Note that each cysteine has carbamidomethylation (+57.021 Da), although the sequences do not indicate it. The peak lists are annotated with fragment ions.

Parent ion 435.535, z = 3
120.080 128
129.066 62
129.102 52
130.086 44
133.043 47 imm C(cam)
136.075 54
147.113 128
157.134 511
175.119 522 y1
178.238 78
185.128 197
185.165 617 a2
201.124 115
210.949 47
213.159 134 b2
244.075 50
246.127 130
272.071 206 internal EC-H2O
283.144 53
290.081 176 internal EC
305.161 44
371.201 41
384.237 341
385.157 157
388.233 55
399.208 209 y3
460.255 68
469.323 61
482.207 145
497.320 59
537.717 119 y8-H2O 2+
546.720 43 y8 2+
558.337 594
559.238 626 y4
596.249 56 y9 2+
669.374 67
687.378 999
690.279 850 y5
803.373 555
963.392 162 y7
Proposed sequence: LVECLMCSHR
Probability correct: 0.99
Lower-ranked matches: none in contention
Chemical formula: C52H89N17O16S3 | Monoisotopic mass: 1303.5835 Da | Bond coverage: 7 of 9 | Precursor neutral mass: 1303.583 Da

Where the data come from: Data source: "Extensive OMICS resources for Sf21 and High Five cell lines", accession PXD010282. The study's record names Spodoptera frugiperda and Trichoplusia ni. Sample details: strain: High Five; material: cells; extract: tryptic peptides, high pH reversed-phase prefractionated; method: MaxQuant Andromeda peak list, HCD FTMS. The digestion used trypsin. Processing: isotope clusters collapsed and converted to charge 1; other peaks left as measured.